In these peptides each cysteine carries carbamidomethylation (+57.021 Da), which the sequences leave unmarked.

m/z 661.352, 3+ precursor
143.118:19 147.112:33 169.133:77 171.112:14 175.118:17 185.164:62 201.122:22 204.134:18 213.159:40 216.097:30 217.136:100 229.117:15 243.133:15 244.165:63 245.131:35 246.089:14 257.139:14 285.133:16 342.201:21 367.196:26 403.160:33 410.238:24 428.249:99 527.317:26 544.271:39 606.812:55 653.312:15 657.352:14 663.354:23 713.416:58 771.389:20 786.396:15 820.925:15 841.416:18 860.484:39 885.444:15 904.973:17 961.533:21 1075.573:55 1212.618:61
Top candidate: VLEVTDLPEGISRPEAEK
Confidence: strong, 90%
Modifications: none
Monoisotopic mass: 1981.0368 Da
Bond coverage: 6 of 17
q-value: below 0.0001
Protein: R3H domain containing 2 (R3HDM2, A0A671Y1B7)
Location: 948-965
Taxon: Sparus aurata
Precursor neutral mass: 1981.034 Da
Order taken from the database: V1-L2, T5-D6, P8-E17
Explained peaks:
185.164: a2
1212.618: y11
606.812: y11 2+
213.159: b2
147.112: y1
663.354: y12 2+
342.201: b3
771.389: y14 2+
885.444: y16 2+
820.925: y15 2+

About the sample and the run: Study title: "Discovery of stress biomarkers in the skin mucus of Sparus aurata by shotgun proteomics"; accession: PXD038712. The sample material stems from Sparus aurata. Recorded for this sample: material: skin mucus; treatment: hypoxia. Cleaved with trypsin. Recorded on Q Exactive.